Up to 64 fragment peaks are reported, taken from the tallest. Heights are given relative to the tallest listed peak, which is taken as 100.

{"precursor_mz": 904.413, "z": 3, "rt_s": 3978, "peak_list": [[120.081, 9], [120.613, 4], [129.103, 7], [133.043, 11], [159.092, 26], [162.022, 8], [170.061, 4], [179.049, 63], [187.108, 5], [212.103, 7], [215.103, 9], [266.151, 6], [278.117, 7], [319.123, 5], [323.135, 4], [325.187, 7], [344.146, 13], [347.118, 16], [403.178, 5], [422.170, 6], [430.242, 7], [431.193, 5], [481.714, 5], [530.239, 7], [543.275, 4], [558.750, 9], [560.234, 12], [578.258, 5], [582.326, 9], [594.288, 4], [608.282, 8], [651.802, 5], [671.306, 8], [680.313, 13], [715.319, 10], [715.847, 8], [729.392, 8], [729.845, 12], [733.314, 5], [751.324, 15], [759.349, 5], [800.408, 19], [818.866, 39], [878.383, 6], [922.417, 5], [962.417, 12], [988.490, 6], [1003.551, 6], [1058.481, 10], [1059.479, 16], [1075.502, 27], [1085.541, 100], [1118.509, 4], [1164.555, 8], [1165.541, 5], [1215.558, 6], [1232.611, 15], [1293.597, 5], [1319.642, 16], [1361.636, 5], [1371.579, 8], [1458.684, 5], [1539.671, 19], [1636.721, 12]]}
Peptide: WC[Carbamidomethyl]FKEPNLPPAGC[Carbamidomethyl]YIYHGVSGVC[Carbamidomethyl]
Confidence in the match: 0.99
Other candidates: none
Modifications: carbamidomethylation on C2, carbamidomethylation on C13 and carbamidomethylation on C23; Molecular formula: C123H175N31O33S3; Theoretical neutral mass: 2710.2131 Da; Intensity explained: 46%; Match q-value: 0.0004; Source protein: Trefoil factor 2-like (LOC116305200, A0A6P8IY78); Protein positions: 119-141; Specificity: one end was not made by the enzyme
Fragment matches: y1 179.049 | y15^2 818.866 | b8 1075.502 | W immonium 159.092 | y14 1539.671 | b2 347.118 | b5 751.324 | y15 1636.721 | b7 962.417 | C(cam) immonium 133.043 | b8-17 1058.481 | y7 715.319 | F immonium 120.081 | y12 1371.579 | internal PN 212.103 | y2 278.117 | internal PNL 325.187 | y8 878.383 | y4 422.170 | internal PPA 266.151 | b7^2 481.714 | internal VS 187.108 | y6 578.258 | a2 319.123 | b5-18 733.314

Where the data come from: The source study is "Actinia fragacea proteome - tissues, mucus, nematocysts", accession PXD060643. Origin (species): Actinia fragacea. Sample details: extract: SDT buffer protein extract, trypsin digest. Proteins were subjected to digestion with trypsin. Mass spectrometer: Q Exactive HF. Fragmentation method: HCD.